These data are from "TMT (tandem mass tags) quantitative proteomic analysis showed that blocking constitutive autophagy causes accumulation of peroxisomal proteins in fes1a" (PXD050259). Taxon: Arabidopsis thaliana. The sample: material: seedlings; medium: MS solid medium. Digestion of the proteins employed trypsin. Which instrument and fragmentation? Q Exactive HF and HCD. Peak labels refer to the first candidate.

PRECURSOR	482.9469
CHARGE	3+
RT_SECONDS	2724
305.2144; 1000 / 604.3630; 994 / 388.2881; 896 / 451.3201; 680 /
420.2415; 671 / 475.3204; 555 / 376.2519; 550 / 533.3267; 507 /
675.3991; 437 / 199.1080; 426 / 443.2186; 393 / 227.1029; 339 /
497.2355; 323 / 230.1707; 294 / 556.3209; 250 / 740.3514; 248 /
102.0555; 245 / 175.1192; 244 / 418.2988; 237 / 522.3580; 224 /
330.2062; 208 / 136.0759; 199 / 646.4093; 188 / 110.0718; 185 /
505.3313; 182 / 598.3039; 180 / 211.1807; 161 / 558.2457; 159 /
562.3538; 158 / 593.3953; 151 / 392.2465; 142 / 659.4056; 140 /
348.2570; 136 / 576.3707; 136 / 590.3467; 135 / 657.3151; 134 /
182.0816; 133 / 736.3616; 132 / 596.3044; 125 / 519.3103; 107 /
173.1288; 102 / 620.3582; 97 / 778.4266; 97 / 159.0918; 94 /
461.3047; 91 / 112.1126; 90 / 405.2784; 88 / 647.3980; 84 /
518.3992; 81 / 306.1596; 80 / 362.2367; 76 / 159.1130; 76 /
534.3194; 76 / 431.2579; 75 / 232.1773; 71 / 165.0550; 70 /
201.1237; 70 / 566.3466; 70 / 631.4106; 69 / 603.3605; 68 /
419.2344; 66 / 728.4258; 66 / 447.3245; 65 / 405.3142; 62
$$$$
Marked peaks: 175.1192 -> y1 +R; 556.3209 -> y5; 392.2465 -> b1 +[TMTpro]-S; 505.3313 -> b2 +I; 778.4266 -> b5 +ESG; 102.0555 -> E immonium; 305.2144 -> cleaved tag
Best candidate: [TMTpro]-SIESGIPVNAR
Posterior probability: 70%
Other candidates: [TMTpro]-LGDFGMAK[TMTpro] (10%); none of these (20%)
The fragments do not clearly separate these candidates.
Observed mass: 1445.819 Da
Probable co-eluting peptide: [TMTpro]-DIIM[Oxidation]VDHMR, 3+, precursor 483.92. Ions: 306.1596 -> y2; 443.2186 -> y3; 533.3267 -> b2; 558.2457 -> y4; 646.4093 -> b3; 657.3151 -> y5